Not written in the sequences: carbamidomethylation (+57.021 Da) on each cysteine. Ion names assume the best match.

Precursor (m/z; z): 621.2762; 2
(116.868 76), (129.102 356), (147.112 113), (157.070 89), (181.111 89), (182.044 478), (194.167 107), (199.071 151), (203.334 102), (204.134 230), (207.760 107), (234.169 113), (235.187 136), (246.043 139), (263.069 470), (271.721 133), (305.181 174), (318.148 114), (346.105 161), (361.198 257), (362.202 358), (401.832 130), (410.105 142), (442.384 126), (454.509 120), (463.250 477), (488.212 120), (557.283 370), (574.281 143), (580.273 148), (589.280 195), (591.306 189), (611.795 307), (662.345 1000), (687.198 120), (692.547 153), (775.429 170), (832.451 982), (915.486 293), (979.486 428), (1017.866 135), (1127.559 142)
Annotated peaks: y1 +K 147.11; y2 +G 204.13; y3 +T 305.18; y4 +G 362.20; y5 +T 463.25; y6 +Q 591.31; y7 +A 662.35; y8 +I 775.43; y9 +G 832.45; y10 +M(+15.99) 979.49; b2 +DM(+15.99) 263.07; b3 +M(+15.99) 410.11; y1-H2O 129.10; y6-NH3 574.28; y10-CH4SO 915.49; b2-CH4SO 199.07; b3-CH4SO 346.11; prec-CH4SO++ 589.28; internal-M(+15.99)GI 318.15
Candidates, best first:
1) DM(+15.99)M(+15.99)GIAQTGTGK	firm
Mods: oxidation on M2 and oxidation on M3
Molecular formula: C48H84N14O20S2
Calculated mass: 1240.5428 Da
Error: -4.0 ppm
Share of listed intensity explained: 62%
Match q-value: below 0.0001
Protein: DEAD/DEAH box helicase domain protein (Fjoh_2452, A5FH33)
Organism: Flavobacterium johnsoniae
Stretches of unproven order: D1-M2

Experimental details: Sample source (organism): Flavobacterium johnsoniae UW101. Conditions of this sample: strain: UW101; extract: SDS-PAGE gel bands, trypsin digest. The protease here was trypsin. The spectra were recorded on Orbitrap Fusion Lumos.